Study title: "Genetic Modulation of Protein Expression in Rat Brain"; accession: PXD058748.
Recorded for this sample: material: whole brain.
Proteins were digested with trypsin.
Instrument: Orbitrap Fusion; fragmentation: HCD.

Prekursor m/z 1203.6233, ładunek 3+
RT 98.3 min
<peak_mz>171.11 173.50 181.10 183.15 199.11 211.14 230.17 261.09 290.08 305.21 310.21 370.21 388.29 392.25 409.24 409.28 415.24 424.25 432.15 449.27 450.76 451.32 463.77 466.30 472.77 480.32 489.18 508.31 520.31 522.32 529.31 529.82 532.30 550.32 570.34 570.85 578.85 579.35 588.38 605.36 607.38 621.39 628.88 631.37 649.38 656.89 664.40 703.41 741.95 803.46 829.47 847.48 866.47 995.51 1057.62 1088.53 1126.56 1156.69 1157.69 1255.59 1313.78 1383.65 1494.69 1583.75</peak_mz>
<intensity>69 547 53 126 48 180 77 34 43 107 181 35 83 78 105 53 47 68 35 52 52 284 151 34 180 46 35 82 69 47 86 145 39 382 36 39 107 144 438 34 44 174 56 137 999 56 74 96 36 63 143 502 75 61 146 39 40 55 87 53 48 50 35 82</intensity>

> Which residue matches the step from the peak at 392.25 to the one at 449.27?
A residue mass of 57.02, that of glycine (G), matches the observed gap of 57.02.

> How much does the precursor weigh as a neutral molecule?
3607.848 Da; that is (m/z − 1.00728) times 3.

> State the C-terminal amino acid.
K, lysine.

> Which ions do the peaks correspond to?
y1 +K(+304.21) at 451.32 | y2 +H at 588.38 | y3 +D at 703.41 | y4 +Y at 866.47 | y5 +E at 995.51 | y6 +M at 1126.56 | y7 +E at 1255.59 | y8 +Q at 1383.65 | b1 +(+304.21)-S at 392.25 | b2 +G at 449.27 | b3 +T at 550.32 | b4 +V at 649.38 | b6 +PT at 847.48 | b8 +PL at 1057.62 | b9 +V at 1156.69 | y9-NH3 at 1494.69 | b3-H2O at 532.30 | b4-H2O at 631.37 | b6-H2O at 829.47 | a3 at 522.32 | a4 at 621.39 | int. GL at 171.11 | int. PT-H2O at 181.10 | int. PL-CO at 183.15 | int. PT at 199.11 | int. PL at 211.14 | int. EM at 261.09 | int. C(+57.02)E at 290.08 | int. PLV at 310.21 | int. PTPL at 409.24 | int. PLVV at 409.28 | int. AAC(+57.02)E at 432.15 | int. PLVVG at 466.30 | int. PTPLV at 508.31 | int. PTPLVV at 607.38 | tag ion at 305.21

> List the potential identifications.
(+304.21)-SGTVPTPLVVGLGAAC(+57.02)ELAQQEMEYDHK(+304.21), probability 0.99

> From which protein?
Cysteine desulfurase (Nfs1, Q99P39), residues 287 to 314.

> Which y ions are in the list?
y1, y2, y3, y4, y5, y6, y7 and y8.

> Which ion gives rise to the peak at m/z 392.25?
What appears at m/z 392.25 is b1, namely the first residue (S), charge 1+.